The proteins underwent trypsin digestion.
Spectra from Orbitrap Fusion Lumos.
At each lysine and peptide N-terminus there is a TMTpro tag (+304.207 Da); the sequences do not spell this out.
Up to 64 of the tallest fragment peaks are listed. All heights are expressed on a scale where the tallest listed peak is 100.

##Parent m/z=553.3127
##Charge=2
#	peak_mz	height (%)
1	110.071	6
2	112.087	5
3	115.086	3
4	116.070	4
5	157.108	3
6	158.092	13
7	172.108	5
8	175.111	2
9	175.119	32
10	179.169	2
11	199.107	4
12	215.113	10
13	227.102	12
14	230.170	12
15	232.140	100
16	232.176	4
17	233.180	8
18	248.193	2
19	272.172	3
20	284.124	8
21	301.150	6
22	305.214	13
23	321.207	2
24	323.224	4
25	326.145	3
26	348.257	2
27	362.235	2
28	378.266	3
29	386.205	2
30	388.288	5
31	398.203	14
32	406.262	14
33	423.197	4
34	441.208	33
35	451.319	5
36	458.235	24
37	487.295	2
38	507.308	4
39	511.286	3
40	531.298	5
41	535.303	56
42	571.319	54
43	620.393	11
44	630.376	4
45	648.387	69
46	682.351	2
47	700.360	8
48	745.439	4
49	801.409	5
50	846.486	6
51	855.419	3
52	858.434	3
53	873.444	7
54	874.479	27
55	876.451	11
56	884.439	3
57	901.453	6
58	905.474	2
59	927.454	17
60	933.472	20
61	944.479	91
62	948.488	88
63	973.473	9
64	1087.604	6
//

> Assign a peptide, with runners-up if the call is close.
TELPEGR
Match confidence: confident
Competing matches: none close

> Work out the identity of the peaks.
{"232.140": "y2", "648.387": "b3", "535.303": "b2", "571.319": "y5", "441.208": "y4-NH3", "175.119": "y1", "874.479": "b5", "458.235": "y4", "406.262": "b1", "158.092": "y1-NH3", "305.214": "tag ion", "227.102": "internal-PE", "620.393": "a3", "215.113": "y2-NH3", "700.360": "y6", "284.124": "internal-PEG", "846.486": "a5", "112.087": "Imm-R-NH3", "630.376": "b3-H2O", "199.107": "internal-PE-CO", "745.439": "b4", "507.308": "a2", "378.266": "a1", "157.108": "y1-H2O", "682.351": "y6-H2O"}

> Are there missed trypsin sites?
Missed sites: 0.

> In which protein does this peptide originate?
Calpain-5 (Capn5, O08688), residues 461 to 467; number of other genes with the same peptide: 1.

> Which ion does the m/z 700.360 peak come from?
Assignment for m/z 700.360: y6, i.e. the last 6 residues (ELPEGR), charge 1+.

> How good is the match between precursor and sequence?
Error +0.8 ppm vs. calculated m/z 553.3123.